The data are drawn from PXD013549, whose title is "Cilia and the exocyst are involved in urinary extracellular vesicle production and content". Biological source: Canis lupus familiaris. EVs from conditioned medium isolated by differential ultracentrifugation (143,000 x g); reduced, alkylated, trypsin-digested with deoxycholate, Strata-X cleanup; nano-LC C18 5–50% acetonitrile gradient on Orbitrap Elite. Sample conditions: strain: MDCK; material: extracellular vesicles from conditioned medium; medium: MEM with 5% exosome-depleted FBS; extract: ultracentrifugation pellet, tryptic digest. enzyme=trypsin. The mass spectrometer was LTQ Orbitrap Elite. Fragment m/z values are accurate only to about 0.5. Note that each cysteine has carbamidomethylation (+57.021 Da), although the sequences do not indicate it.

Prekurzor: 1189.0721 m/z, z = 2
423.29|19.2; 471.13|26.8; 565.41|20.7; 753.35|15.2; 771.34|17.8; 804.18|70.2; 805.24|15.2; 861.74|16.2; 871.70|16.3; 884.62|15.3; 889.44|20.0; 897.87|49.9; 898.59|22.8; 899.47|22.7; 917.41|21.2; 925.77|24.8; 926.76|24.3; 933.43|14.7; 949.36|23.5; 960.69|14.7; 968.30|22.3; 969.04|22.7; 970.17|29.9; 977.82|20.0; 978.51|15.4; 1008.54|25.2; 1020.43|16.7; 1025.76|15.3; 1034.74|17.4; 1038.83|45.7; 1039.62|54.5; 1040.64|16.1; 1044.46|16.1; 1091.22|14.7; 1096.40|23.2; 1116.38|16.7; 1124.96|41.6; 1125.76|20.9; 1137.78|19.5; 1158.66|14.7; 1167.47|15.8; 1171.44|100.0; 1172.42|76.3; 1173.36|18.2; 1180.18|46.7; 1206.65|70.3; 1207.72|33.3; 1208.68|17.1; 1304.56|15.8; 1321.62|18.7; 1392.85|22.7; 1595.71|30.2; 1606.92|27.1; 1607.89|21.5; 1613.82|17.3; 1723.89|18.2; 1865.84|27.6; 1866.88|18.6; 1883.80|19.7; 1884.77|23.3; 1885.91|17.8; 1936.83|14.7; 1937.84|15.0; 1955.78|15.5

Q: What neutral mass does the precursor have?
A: By the relation M = (m/z − 1.00728) × 2, M is 2376.130 Da.

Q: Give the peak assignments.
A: 423.29 (y3), 565.41 (y5), 753.35 (b7-H2O), 771.34 (b7), 804.18 (y15++), 861.74 (y16++), 949.36 (y9), 968.30 (b9-NH3), 1034.74 (b20++), 1038.83 (y19++), 1124.96 (y21++), 1171.44 (b11), 1172.42 (b11 isotope), 1180.18 (parent-H2O++), 1206.65 (y11), 1207.72 (y11 isotope), 1304.56 (y12-NH3), 1321.62 (y12), 1392.85 (y13), 1595.71 (b15-H2O), 1606.92 (y15), 1607.89 (y15 isotope), 1613.82 (b15), 1723.89 (b16-H2O), 1865.84 (b18-H2O), 1866.88 (b18-H2O isotope), 1883.80 (b18), 1884.77 (b18 isotope), 1936.83 (b19-H2O)

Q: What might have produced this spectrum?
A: EGNPEEDLTADRTNAQAAALYK (99%)

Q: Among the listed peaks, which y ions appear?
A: y3, y5, y9, y11, y12, y13, y15, y16, y19 and y21.

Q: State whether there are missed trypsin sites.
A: Number missed: 1, directly after R12.

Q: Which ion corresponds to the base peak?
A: m/z 1171.44 = b11; the first 11 residues (EGNPEEDLTAD), charge 1+.